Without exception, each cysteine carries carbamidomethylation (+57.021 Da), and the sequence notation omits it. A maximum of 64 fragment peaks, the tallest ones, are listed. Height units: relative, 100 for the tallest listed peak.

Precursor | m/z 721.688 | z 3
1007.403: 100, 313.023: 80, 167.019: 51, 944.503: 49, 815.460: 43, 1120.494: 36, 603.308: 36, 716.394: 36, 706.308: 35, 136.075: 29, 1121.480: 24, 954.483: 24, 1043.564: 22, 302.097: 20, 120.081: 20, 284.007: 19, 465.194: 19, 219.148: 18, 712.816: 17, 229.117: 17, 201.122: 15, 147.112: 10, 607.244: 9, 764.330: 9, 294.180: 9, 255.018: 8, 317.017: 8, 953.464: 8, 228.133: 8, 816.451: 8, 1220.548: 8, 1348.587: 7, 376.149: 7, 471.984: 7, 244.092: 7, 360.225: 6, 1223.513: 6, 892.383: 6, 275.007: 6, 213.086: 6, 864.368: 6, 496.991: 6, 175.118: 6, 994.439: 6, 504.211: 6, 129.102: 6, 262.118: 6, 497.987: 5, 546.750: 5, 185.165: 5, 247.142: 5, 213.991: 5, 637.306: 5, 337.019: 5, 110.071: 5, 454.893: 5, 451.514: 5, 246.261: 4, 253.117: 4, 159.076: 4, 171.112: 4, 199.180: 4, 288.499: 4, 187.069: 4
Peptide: GRDDYVGEDIVEVINENVK - 99%
Mods: none; Share of listed intensity explained: 52%; From protein: Interleukin-1 receptor type 1 (IL1R1, P14778); Location: 427-445; Order taken from the database: G1-Y5, G7-E8, N15-E16, N17-V18
Peak labels:
y1-H2O	129.102
Imm-Y	136.075
y1	147.112
int(GE-CO)	159.076
int(GE)	187.069
int(DI-CO)	201.122
int(IN)	228.133
int(DI)	229.117
int(NE)	244.092
int(GED)	302.097
y3	360.225
b9²⁺	504.211
y5	603.308
b5	607.244
b6	706.308
y6	716.394
y7	815.460
b8	892.383
y8	944.503
b9	1007.403
y9	1043.564
b10	1120.494
b12	1348.587

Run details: Species sampled: Homo sapiens. The data were collected using HCD fragmentation.